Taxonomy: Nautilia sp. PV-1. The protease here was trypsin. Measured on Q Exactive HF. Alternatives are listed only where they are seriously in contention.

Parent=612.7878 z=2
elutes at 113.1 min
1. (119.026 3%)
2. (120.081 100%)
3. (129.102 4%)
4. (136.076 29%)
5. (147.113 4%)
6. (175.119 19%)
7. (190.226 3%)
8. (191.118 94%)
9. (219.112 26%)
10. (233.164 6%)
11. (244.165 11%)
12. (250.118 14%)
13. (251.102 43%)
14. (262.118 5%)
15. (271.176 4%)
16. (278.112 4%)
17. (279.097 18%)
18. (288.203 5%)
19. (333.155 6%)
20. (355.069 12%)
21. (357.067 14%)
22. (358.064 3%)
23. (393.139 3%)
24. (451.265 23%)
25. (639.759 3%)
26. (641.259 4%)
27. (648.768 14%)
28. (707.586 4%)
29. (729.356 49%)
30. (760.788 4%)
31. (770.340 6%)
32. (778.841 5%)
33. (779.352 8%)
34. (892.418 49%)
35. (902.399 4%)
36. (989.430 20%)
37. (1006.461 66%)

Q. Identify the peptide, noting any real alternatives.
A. AFNYDYYLR
Probability correct: 99%

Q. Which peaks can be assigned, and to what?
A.
ion	m/z
y1	175.119
y2	288.203
y3	451.265
y5	729.356
y6	892.418
y7	1006.461
b2	219.112
b3	333.155
y2-NH3	271.176
y7-NH3	989.430
a2	191.118
int(NY-CO)	250.118
int(YD-CO)	251.102
int(FN)	262.118
int(NY)	278.112
int(YD)	279.097
int(NYD)	393.139
F immonium	120.081
Y immonium	136.076

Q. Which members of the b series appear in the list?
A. b2 and b3.

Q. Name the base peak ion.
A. Peak m/z 120.081 -> F immonium: the immonium ion of phenylalanine.

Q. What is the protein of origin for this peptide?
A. OorB subunit of 2-oxoglutarate:acceptor oxidoreductase (NAMH_1227, B9L5I2, Nautilia profundicola), residues 2 to 10.